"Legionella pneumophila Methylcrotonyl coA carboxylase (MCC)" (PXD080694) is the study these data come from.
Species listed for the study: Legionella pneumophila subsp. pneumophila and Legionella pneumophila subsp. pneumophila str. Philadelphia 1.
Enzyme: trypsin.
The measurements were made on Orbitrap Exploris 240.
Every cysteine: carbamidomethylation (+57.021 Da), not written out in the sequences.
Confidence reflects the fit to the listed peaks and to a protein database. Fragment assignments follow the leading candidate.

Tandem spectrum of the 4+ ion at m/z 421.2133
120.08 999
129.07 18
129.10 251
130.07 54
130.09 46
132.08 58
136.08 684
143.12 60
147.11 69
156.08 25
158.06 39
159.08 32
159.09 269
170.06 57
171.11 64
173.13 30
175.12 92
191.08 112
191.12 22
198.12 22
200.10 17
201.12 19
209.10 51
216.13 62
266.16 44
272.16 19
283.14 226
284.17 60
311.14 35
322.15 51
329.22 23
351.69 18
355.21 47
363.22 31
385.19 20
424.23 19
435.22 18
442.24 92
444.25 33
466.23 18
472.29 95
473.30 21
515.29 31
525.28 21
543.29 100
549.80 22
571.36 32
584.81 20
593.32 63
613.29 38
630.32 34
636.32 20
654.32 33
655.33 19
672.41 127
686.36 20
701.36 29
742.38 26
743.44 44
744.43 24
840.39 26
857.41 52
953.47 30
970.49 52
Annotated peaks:
y1 +K: 147.11
y2 +H: 284.17
y3 +A: 355.21
y4 +S: 442.24
y5 +T: 543.29
y7 +AQ: 742.38
y8 +D: 857.41
y9 +L: 970.49
y10 2+ +K: 549.80
y11 2+ +S: 593.32
y12 2+ +W: 686.36
b2 +FY: 311.14
y1-H2O: 129.10
y1-NH3: 130.09
y2-H2O: 266.16
y4-H2O: 424.23
y5-H2O: 525.28
y6-NH3: 654.32
y8-NH3: 840.39
y9-NH3: 953.47
y11-NH3 2+: 584.81
a2: 283.14
internal-SA: 159.08
internal-SK-H2O: 198.12
internal-AQ: 200.10
internal-AH: 209.10
internal-SK: 216.13
internal-SKL: 329.22
internal-SKLD: 444.25
imm(F): 120.08
imm(Y): 136.08
imm(W): 159.09
Suggested sequence: FYWSKLDAQTSAHK [99%]
Formula: C78H112N20O22; Error: -1.1 ppm; Bond coverage: 11 of 13; Organism: Legionella pneumophila; Measured neutral mass: 1680.824 Da; Order not fixed by the main ion series: F1-Y2, A8-Q9